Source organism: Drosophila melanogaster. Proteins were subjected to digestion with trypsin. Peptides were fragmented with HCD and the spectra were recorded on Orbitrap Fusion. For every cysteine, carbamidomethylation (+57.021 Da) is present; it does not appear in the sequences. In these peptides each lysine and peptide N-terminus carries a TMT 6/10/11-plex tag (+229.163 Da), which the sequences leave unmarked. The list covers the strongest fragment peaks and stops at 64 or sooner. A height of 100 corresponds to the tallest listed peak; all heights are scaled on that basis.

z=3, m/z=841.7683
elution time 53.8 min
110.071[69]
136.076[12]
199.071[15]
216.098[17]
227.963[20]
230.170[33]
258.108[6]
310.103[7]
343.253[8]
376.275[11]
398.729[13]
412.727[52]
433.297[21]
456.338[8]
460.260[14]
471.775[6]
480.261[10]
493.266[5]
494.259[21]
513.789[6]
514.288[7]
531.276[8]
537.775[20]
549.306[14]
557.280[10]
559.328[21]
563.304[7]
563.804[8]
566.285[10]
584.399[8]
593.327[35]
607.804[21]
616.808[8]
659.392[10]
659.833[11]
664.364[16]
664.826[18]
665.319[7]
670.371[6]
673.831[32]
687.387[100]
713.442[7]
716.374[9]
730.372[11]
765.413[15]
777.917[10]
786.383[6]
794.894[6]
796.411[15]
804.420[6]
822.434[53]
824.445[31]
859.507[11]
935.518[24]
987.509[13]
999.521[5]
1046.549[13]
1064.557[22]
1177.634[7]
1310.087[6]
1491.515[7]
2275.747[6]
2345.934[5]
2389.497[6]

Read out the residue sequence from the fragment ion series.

The precursor m/z of 841.7683 at charge 3+ translates to a neutral mass of 2522.283 Da.

Here is the y series, read from the C-terminus and starting from water plus a proton (19.018):
y1 376.275: +357.257 = K(+229.16)
y2 433.297: +57.022 = G
y3 593.327: +160.030 = C(+57.02)
y4 664.364: +71.037 = A
y5 765.413: +101.049 = T
y6 822.434: +57.021 = G
y7 935.518: +113.084 = L/I
y8 1064.557: +129.039 = E
y9 1177.634: +113.077 = L/I
Gap between the last y ion and the whole peptide (MH+): 1345.66 = a gap, left open

Take a proton (1.007) as the start and read the b series from the N-terminus:
b2 460.260: +459.253 = a gap that fits E + T, or M + V, after taking off the terminal +229.16 (order open)
b3 559.328: +99.068 = V
b4 687.387: +128.059 = Q
b5 824.445: +137.058 = H
b6 987.509: +163.064 = Y

Across the two ladders, b 987.509 to the complement of y 1177.634: 359.15 = a gap, left open

These steps get as far as [459.253]VQHY[359.15]LELGTACGK, leaving the gaps open. Each L may be isoleucine.

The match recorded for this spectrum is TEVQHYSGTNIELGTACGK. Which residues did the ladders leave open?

Gap 459.253 -> [TMT6plex]-TE (459.253)
Gap 359.15 -> SGTN (359.144)
Total: 2522.284 Da calculated, 2522.283 Da from the precursor.

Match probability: 99%
Marked peaks: 110.071 (imm. H); 136.076 (imm. Y); 216.098 (int(TN)); 230.170 (cleaved tag); 376.275 (y1); 412.727 (b5^2); 433.297 (y2); 460.260 (b2); 494.259 (b6^2); 537.775 (b7^2); 557.280 (b8-H2O^2); 559.328 (b3); 566.285 (b8^2); 593.327 (y3); 607.804 (b9-H2O^2); 616.808 (b9^2); 659.392 (a4); 664.364 (y4); 664.826 (b10-H2O^2); 665.319 (b10-NH3^2); 673.831 (b10^2); 687.387 (b4); 716.374 (y12-H2O^2); 730.372 (b11^2); 765.413 (y5); 786.383 (b12-NH3^2); 794.894 (b12^2); 804.420 (y6-H2O); 822.434 (y6); 824.445 (b5); 935.518 (y7); 987.509 (b6); 1046.549 (y8-H2O); 1064.557 (y8); 1177.634 (y9)